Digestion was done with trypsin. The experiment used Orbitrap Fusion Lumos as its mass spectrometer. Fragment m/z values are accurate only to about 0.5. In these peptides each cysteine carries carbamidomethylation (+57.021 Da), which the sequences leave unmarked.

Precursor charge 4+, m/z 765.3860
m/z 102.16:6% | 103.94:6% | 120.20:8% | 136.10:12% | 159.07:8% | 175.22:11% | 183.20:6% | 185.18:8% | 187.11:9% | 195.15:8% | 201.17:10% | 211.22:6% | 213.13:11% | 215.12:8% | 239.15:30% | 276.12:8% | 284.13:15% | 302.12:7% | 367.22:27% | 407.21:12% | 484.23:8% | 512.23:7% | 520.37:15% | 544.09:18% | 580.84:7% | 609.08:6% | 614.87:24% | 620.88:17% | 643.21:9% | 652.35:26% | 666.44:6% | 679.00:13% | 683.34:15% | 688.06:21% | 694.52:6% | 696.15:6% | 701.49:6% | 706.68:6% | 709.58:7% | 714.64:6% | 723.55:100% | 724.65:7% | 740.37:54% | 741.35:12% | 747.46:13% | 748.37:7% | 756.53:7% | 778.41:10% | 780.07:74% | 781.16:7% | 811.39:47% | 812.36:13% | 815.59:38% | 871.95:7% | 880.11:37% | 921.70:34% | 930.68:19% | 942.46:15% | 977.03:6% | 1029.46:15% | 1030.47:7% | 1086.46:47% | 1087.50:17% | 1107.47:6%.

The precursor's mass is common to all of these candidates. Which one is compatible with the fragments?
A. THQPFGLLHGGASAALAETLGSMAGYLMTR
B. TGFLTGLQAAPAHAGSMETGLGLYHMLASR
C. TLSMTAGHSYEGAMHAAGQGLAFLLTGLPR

A

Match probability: 0.99
Fragment ions: 276.12: y2, 407.21: y3, 520.37: y4, 683.34: y5, 740.37: y6, 811.39: y7, 942.46: y8, 1029.46: y9, 1086.46: y10, 239.15: b2, 367.22: b3, 652.35: b13++, 688.06: b14++, 723.55: b15++, 780.07: b16++, 815.59: b17++, 880.11: b18++, 930.68: b19++, 620.88: b19+++, 977.03: y20-H2O++, 211.22: a2, 175.22: y1 or b3-H2O++, 544.09: b17+++ or y10++, 921.70: b19-H2O++ or y18++, 103.94: immonium M, 136.10: immonium Y, 741.35: y6 M+1, 812.36: y7 M+1, 1030.47: y9 M+1, 1087.50: y10 M+1